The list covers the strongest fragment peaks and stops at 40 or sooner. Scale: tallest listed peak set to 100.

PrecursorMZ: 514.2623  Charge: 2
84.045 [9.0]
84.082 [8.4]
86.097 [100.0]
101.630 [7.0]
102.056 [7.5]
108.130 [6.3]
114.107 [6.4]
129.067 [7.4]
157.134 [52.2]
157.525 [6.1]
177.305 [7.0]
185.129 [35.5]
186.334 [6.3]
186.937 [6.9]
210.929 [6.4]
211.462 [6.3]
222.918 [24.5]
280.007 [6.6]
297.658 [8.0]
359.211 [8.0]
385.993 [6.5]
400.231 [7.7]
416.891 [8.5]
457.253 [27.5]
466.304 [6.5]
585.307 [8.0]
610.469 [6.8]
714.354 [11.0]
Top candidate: LAEEQGGPAR (0.99)
Precursor error: +0.6 ppm | Intensity explained: 63% | Cleavages seen: 5 of 9 | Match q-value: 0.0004 | Protein: Actin cytoskeleton-regulatory complex protein PAN1 (SMACR_05347, A0A8S8ZSI4) | Protein positions: 1038-1047 | Observed mass: 1026.510 Da | Order taken from the database: L1-A2, G7-R10
Fragment annotation: {"y4": 400.231, "y5": 457.253, "y6": 585.307, "y7": 714.354, "b2": 185.129, "a2": 157.134, "imm E-H2O": 84.045, "imm L/I": 86.097, "imm E": 102.056}

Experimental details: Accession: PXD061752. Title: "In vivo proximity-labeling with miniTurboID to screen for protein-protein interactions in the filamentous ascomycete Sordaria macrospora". The biological material was derived from Sordaria macrospora. Experimental condition: material: mycelium, biotin affinity-enriched proteins; medium: Biomalt maize medium. Digestion protease: trypsin. Recorded on Q Exactive HF. Note that fragments of known charge are reported as if singly charged.